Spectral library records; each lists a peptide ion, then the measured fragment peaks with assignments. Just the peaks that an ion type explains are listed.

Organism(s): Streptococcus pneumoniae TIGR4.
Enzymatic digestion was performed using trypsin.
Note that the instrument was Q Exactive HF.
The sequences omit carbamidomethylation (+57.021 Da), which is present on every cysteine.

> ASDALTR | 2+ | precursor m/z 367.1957
{86.0971, 9.1} "immonium L/I"
{112.0877, 16.0} "immonium R-NH3"
{131.0818, 25.7} "a2"
{141.0668, 7.3} "b2-H2O"
{158.0924, 100.0} "y1-NH3"
{159.0767, 19.8} "b2"
{256.0927, 11.7} "b3-H2O"
{259.1415, 8.4} "y2-NH3"
{274.1037, 7.5} "b3"
{276.1676, 17.3} "y2"
{389.2515, 15.7} "y3"
{460.2895, 27.5} "y4"
{575.3167, 16.8} "y5"
ID confidence: confident